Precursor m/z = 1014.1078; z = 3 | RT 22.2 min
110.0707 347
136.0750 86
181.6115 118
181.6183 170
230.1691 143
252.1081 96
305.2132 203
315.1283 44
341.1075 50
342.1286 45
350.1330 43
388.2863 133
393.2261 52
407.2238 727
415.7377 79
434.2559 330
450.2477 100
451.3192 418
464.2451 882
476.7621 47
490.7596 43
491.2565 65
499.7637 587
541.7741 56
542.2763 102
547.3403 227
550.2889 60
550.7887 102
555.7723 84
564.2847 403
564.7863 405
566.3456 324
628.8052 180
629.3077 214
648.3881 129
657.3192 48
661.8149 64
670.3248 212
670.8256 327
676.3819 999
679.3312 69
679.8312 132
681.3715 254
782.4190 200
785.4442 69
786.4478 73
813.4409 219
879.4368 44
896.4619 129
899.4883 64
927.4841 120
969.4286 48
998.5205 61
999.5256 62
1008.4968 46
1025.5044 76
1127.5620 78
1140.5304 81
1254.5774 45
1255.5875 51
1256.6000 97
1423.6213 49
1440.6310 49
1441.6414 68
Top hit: (tmtpro)-ELEHNAEET(ph)YGENDENTDDK(tmtpro) [0.55]; (tmtpro)-ELEHNAEETY(ph)GENDENTDDK(tmtpro) [0.45]
Measured neutral mass: 3039.302 Da
Interpreted peaks (top candidate): b3 = 676.38, b5^2 = 464.25, b4^2 = 407.22, b6^2 = 499.76, y1 = 451.32, b7^2 13C = 564.79, b7^2 = 564.28, Imm-H = 110.07, b1 = 434.26, b9-98^2 13C = 670.83, y2 = 566.35, y3 = 681.37, b2 = 547.34, b4 = 813.44, b8^2 13C = 629.31, b9-98^2 = 670.32, intact tag = 305.21, y4 = 782.42, b8^2 = 628.81, y5 = 896.46, a3 = 648.39, b5 = 927.48, b8 = 1256.60, internal HN = 252.11, Imm-Y = 136.08, b7-17^2 = 555.77, y7 = 1140.53, b7 = 1127.56, y6 = 1025.50, a4 = 785.44, y10 13C = 1441.64, a5 = 899.49, b6 13C = 999.53, b6 = 998.52, y8 13C = 1255.59, y10-17 = 1423.62, y10 = 1440.63, y8 = 1254.58, y5-17 = 879.44, internal NAE = 315.13, b6-18^2 = 490.76, internal YGE = 350.13

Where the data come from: This one is from Homo sapiens. Sample details: strain: RPE1; material: cells; tmt mix: wild type and Cdh1 mutant, barasertib and untreated. The sample was digested using trypsin. Fragmentation by HCD; spectra measured on Orbitrap Eclipse.